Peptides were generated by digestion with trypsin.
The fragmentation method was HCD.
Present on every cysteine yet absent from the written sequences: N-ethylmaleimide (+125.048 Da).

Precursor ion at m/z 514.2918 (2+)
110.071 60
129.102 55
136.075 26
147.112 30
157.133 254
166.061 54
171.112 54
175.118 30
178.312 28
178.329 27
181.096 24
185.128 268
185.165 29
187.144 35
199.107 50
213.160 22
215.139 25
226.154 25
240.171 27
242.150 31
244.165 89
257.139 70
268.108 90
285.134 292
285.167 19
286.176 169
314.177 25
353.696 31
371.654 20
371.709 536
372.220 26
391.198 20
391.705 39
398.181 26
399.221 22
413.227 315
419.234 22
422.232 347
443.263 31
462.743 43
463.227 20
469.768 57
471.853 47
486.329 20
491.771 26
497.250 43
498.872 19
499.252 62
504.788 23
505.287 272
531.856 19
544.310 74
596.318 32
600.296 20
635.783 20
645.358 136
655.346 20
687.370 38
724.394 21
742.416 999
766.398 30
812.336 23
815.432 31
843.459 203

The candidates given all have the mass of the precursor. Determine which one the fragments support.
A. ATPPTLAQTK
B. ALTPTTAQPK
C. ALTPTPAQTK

Choose B, ALTPTTAQPK.

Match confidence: high, 99%
Peak identities: 147.112 -> y1, 244.165 -> y2, 372.220 -> y3, 443.263 -> y4, 544.310 -> y5, 645.358 -> y6, 742.416 -> y7, 371.709 -> y7^2, 843.459 -> y8, 422.232 -> y8^2, 185.128 -> b2, 286.176 -> b3, 129.102 -> y1-18, 226.154 -> y2-18, 314.177 -> y6-18^2, 724.394 -> y7-18, 413.227 -> y8-18^2, 469.768 -> y9-18^2, 157.133 -> a2, 505.287 -> precursor-18^2, 171.112 -> int(TP-28), 181.096 -> int(TP-18), 187.144 -> int(LT-28), 199.107 -> int(TP), 215.139 -> int(LT), 499.252 -> int(PTTAQ)